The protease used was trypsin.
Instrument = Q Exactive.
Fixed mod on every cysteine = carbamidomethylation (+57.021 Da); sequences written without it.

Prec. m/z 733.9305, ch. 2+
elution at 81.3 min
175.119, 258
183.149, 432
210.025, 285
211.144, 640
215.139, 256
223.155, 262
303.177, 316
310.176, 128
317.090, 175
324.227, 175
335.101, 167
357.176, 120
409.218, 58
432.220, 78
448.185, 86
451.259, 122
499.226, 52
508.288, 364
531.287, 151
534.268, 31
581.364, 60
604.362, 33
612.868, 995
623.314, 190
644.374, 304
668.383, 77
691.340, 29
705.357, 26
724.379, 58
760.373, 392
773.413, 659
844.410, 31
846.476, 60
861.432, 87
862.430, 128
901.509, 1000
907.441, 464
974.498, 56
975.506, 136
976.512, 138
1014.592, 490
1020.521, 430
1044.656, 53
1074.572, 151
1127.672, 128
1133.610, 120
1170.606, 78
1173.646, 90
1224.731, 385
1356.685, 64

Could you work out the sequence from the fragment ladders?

With a charge of 2+, the precursor at m/z 733.9305 amounts to 1465.846 Da as a neutral molecule.

Beginning at water plus a proton (19.018), read the y ions from the C-terminus:
y1 175.119: +156.101 = R
y2 303.177: +128.058 = Q
y3 432.220: +129.043 = E
y4 531.287: +99.067 = V
y5 644.374: +113.087 = L/I
y6 773.413: +129.039 = E
y7 901.509: +128.096 = K
y8 1014.592: +113.083 = L/I
y9 1127.672: +113.080 = L/I
y10 1224.731: +97.059 = P
From the end of the y ladder to the whole peptide (MH+): 242.12 = maybe E + L/I, or K + N; order not shown

So far the sequence reads <242.12>PLLKELVEQR, with masses in place of the unread parts. L is written for L/I.

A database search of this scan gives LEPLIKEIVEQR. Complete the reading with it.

242.12 Da is LE, whose residues add up to 242.127.
Its calculated mass is 1465.850 Da, and the precursor gives 1465.846.

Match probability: 0.99
Peaks accounted for: y1 (175.12); internal PL-CO (183.15); internal PL (211.14); a2 (215.14); y2 (303.18); internal PLI (324.23); internal VEQ (357.18); y3 (432.22); y7++ (451.26); y4 (531.29); internal PLIKE (581.36); y10++ (612.87); y5 (644.37); y11-H2O++ (668.38); y6 (773.41); y7 (901.51); y8 (1014.59); y9 (1127.67); y10 (1224.73)
Apparently also in the isolation window: HITVGPAGIWGVNKDYAIYK, charge 3, m/z 734.73; its peaks: y2 (310.18); b5 (508.29); b9 (846.48); y10 (1170.61); y11 (1356.69)